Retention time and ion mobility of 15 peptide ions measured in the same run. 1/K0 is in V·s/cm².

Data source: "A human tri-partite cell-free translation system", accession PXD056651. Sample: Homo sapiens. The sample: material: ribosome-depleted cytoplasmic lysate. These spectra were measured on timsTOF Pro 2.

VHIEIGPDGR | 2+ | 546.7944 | 37.0 min | 0.843
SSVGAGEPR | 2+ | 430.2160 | 10.6 min | 0.742
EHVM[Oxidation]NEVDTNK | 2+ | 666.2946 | 9.9 min | 0.900
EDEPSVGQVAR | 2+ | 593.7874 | 29.2 min | 0.883
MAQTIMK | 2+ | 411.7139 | 23.5 min | 0.742
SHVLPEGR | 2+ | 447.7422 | 14.4 min | 0.807
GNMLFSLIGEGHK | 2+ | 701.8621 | 80.1 min | 1.015
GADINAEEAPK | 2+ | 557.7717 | 22.0 min | 0.834
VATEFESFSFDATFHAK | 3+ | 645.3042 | 80.9 min | 0.899
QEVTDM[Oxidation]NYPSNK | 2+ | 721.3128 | 19.3 min | 0.951
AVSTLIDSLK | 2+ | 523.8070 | 67.7 min | 0.846
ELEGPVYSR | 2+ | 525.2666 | 34.4 min | 0.836
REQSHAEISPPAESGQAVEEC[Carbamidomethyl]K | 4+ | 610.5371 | 28.6 min | 0.912
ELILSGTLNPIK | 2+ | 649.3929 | 81.6 min | 0.975
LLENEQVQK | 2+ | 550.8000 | 24.2 min | 0.855